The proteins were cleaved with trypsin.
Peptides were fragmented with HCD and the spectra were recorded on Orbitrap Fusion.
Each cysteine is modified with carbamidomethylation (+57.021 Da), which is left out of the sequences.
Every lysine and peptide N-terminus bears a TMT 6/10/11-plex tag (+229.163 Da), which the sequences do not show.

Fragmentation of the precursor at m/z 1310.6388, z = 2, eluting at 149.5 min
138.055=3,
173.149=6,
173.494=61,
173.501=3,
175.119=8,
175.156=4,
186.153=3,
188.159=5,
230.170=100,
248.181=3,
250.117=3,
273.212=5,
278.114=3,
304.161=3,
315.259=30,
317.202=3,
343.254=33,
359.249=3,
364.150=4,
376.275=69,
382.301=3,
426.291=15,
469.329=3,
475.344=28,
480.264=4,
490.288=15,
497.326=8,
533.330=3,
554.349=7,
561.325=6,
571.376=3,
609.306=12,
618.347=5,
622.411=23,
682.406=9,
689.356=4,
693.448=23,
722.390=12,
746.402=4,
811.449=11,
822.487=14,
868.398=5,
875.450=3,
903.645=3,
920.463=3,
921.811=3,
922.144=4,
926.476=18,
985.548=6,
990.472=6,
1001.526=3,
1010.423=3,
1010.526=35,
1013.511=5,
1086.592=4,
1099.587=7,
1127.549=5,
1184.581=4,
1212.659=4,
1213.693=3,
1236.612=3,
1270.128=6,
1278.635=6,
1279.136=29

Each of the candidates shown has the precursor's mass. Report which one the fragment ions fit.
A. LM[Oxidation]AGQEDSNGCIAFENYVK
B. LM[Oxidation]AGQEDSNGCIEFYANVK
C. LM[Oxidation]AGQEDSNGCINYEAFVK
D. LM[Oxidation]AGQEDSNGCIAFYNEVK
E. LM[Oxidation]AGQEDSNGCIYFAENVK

Answer C: LM[Oxidation]AGQEDSNGCINYEAFVK.

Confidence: very strong, 99%
Identified fragments: 230.170 -> whole tag, 315.259 -> a1, 343.254 -> b1, 359.249 -> y1-NH3, 364.150 -> int(YEA), 376.275 -> y1, 426.291 -> b2-CH4SO, 475.344 -> y2, 490.288 -> b2, 497.326 -> b3-CH4SO, 533.330 -> a3, 554.349 -> b4-CH4SO, 561.325 -> b3, 618.347 -> b4, 622.411 -> y3, 682.406 -> b5-CH4SO, 693.448 -> y4, 746.402 -> b5, 811.449 -> b6-CH4SO, 822.487 -> y5, 875.450 -> b6, 926.476 -> b7-CH4SO, 985.548 -> y6, 990.472 -> b7, 1013.511 -> b8-CH4SO, 1099.587 -> y7, 1127.549 -> b9-CH4SO, 1278.635 -> prec-CH4SO^2